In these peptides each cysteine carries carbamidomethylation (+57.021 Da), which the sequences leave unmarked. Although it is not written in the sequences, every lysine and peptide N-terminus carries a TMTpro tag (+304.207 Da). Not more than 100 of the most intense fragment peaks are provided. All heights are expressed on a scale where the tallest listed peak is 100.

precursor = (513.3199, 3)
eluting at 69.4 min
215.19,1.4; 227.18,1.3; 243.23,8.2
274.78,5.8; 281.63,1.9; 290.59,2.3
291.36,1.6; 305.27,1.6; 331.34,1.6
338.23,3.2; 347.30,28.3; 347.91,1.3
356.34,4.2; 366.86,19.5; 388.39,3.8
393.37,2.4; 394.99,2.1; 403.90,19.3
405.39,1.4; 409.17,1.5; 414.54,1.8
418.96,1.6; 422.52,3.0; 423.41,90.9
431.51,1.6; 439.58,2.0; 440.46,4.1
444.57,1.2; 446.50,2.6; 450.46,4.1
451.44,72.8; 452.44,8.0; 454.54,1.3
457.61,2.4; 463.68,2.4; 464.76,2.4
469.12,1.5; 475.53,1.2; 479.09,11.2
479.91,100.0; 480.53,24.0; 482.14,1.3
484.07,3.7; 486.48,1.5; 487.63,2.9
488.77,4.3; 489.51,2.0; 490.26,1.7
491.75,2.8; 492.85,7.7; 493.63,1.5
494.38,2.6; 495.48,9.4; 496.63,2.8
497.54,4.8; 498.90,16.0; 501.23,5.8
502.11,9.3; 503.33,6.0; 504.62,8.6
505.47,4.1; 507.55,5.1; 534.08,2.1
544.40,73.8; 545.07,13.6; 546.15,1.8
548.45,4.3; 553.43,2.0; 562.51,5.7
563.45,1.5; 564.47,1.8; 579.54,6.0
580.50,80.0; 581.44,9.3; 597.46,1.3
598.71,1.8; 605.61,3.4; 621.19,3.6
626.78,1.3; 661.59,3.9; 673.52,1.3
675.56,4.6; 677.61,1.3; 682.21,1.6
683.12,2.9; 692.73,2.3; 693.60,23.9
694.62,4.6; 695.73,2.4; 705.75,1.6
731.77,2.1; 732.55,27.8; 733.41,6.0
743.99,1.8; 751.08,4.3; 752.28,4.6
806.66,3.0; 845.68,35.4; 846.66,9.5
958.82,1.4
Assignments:
| m/z | ion |
|---|---|
| 451.44 | y1 |
| 580.50 | y2 |
| 693.60 | y3 |
| 347.30 | y3^2+ |
| 806.66 | y4 |
| 403.90 | y4^2+ |
| 439.58 | y5^2+ |
| 548.45 | b2 |
| 661.59 | b3 |
| 732.55 | b4 |
| 366.86 | b4^2+ |
| 845.68 | b5 |
| 423.41 | b5^2+ |
| 479.91 | b6^2+ |
| 544.40 | b7^2+ |
| 562.51 | y2-H2O |
| 675.56 | y3-H2O |
| 452.44 | y1 isotope |
| 563.45 | y2-H2O isotope |
| 581.44 | y2 isotope |
| 694.62 | y3 isotope |
| 733.41 | b4 isotope |
| 846.66 | b5 isotope |
Ranked matches:
- ENLAILEK | 60%
- ENLALLEK | 35%
These differ only by I and L, which have the same mass.

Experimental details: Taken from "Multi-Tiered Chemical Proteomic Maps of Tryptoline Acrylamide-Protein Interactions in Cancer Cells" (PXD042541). The sample comes from Homo sapiens. Recorded for this sample: strain: Ramos; material: cells. The proteins were cleaved with trypsin. Method used for fragmentation: CID. Fragment masses are of low resolution, good to about 0.5 m/z.